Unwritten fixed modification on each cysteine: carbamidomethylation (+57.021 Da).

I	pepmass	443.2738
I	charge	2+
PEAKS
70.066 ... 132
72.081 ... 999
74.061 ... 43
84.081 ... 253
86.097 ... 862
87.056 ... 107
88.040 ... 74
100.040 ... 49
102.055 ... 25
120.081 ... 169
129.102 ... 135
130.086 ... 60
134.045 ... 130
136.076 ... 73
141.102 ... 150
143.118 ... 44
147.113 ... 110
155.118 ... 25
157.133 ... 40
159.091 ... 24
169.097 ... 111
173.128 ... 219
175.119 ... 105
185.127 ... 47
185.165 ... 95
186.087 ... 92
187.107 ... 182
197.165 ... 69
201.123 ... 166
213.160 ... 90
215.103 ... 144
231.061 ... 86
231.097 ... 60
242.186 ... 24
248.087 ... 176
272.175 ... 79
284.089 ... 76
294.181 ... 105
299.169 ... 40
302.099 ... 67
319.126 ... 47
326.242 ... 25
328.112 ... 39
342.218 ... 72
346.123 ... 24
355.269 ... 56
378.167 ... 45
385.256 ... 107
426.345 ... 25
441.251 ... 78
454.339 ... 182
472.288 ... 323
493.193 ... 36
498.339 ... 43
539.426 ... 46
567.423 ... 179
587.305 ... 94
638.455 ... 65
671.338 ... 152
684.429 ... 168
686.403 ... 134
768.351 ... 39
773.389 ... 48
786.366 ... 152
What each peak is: 134.05 [y1], 248.09 [y2], 319.13 [y3], 242.19 [b2], 355.27 [b3], 454.34 [b4], 567.42 [b5], 638.46 [b6], 231.06 [y2-NH3], 302.10 [y3-NH3], 426.35 [a4], 539.43 [a5], 299.17 [int(IAN)], 326.24 [int(LLV)], 72.08 [imm. V], 84.08 [imm. K-NH3], 86.10 [imm. L/I], 87.06 [imm. N], 88.04 [imm. D]
ID: KLLVIAND
Assignment confidence: almost certain
Elemental formula: C40H72N10O12
Calculated mass: 884.5331 Da
Error: -0.1 ppm
Matched intensity: 45%
Measured neutral mass: 884.533 Da
Cleavage: one end was not made by the enzyme
Residues the ladder does not order: K1-L2

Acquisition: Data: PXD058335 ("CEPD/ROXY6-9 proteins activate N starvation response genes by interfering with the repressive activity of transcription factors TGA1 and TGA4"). Sample: Arabidopsis thaliana. Digestion protease: trypsin. The instrument was Q Exactive HF. Processing: isotope clusters collapsed and converted to charge 1; other peaks left as measured.